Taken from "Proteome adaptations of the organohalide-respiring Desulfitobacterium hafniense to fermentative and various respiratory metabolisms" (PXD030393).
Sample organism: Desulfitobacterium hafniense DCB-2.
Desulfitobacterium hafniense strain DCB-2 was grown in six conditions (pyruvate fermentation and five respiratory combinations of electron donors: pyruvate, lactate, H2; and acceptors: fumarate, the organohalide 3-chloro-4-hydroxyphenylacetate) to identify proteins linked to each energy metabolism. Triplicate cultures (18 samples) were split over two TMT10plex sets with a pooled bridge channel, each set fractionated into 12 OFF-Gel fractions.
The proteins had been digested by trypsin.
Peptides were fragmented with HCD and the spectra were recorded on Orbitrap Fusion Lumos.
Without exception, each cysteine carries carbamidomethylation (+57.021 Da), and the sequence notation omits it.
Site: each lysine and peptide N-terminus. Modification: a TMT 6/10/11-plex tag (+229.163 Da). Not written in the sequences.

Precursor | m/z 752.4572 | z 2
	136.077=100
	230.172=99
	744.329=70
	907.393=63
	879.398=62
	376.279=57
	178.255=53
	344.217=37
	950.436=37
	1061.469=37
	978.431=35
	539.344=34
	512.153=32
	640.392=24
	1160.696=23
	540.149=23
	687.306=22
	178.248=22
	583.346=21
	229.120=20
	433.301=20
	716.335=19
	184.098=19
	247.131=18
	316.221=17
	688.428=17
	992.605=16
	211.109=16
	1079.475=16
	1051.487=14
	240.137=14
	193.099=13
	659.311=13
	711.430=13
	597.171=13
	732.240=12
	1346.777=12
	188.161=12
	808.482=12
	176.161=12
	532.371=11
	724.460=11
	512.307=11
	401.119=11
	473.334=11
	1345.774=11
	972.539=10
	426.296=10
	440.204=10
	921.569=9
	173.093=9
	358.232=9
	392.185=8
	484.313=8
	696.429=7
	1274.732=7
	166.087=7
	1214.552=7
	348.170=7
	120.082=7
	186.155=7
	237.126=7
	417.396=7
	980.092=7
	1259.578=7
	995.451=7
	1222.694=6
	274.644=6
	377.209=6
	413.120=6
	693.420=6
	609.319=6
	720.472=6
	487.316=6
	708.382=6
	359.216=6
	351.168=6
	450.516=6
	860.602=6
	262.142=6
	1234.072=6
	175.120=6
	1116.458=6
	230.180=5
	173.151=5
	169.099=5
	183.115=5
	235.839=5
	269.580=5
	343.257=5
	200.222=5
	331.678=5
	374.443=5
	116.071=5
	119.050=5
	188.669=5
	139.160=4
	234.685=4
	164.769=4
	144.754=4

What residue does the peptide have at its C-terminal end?
Lysine [K].

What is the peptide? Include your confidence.
1. NPAALFEVGK | 0.99

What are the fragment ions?
120.082: imm. F
230.172: cleaved tag
316.221: a1
344.217: b1
376.279: y1
433.301: y2
484.313: a3
512.307: b3
532.371: y3
583.346: b4
696.429: b5
808.482: y5
921.569: y6
972.539: b7
992.605: y7
1160.696: y9

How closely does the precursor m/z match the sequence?
The m/z should be 752.4504 in theory, so the error is +9.0 ppm.